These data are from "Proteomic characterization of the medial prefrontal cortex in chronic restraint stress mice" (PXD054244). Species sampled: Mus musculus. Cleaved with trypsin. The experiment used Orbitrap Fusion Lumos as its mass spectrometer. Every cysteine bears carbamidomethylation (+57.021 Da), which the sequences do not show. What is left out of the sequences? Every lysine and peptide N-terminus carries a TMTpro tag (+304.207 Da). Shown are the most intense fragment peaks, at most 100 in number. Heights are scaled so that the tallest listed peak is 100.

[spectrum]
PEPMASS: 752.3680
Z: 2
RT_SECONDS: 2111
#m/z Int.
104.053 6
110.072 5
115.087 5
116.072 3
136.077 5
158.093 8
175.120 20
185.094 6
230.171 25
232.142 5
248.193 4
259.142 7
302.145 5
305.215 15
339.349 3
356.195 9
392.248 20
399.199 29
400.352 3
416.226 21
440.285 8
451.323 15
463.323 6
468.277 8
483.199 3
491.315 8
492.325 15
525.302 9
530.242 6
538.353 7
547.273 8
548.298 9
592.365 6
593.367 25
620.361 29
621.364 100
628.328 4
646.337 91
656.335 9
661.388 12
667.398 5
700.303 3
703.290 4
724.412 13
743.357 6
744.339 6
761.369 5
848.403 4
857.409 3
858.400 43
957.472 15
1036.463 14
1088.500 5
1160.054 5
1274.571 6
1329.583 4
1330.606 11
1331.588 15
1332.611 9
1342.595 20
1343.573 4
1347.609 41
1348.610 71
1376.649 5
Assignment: YGMSDVMPSGR
Reliability: very high, 99%
Next best: n/a
Mods: only the fixed ones; Monoisotopic mass: 1502.7182 Da; Precursor error: +2.1 ppm; Matched intensity: 39%; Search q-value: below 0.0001; Protein: Pumilio homolog 1 (Pum1, Q80U78); Location: 820-830; Protein's organism: Mus musculus; Precursor neutral mass: 1502.721 Da; Order taken from the database: P8-S9
Labelled peaks:
104.05,immonium M
136.08,immonium Y
158.09,y1-NH3
175.12,y1
232.14,y2
302.15,y3-NH3
305.22,whole tag
399.20,y4-NH3
416.23,y4
440.29,a1
468.28,b1
525.30,b2
530.24,y5-NH3
547.27,y5
628.33,y6-H2O
646.34,y6
656.34,b3
743.36,b4
744.34,y7-NH3
761.37,y7
848.40,y8
858.40,b5
957.47,b6
1036.46,y10
1088.50,b7